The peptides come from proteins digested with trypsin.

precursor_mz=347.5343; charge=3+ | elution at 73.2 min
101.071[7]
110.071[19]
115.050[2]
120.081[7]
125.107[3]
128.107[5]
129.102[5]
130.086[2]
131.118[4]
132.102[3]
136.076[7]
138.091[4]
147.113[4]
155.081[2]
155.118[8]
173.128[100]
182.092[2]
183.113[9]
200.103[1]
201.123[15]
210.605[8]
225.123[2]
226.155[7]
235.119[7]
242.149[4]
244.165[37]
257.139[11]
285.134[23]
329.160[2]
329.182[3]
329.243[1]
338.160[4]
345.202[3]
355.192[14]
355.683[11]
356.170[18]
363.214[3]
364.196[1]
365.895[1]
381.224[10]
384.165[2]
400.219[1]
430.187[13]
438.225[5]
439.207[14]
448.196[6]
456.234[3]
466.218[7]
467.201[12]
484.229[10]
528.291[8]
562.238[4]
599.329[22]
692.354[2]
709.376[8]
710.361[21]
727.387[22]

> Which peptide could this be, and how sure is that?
{"LSIQAFHPK": "99%"}

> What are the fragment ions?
{"147.113": "y1", "244.165": "y2", "381.224": "y3", "528.291": "y4", "599.329": "y5", "727.387": "y6", "364.196": "y6²⁺", "201.123": "b2", "129.102": "y1-H2O", "130.086": "y1-NH3", "226.155": "y2-H2O", "363.214": "y3-H2O", "710.361": "y6-NH3", "355.683": "y6-NH3²⁺", "183.113": "b2-H2O", "173.128": "a2", "200.103": "internal QA", "235.119": "internal HP", "242.149": "internal IQ", "257.139": "internal FH-CO", "285.134": "internal FH", "329.182": "internal SIQ", "356.170": "internal AFH", "400.219": "internal SIQA", "484.229": "internal QAFH", "101.071": "Q immonium", "110.071": "H immonium", "120.081": "F immonium"}

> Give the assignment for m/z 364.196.
The peak at m/z 364.196 comes from y6²⁺, that is, the last 6 residues (QAFHPK), charge 2+.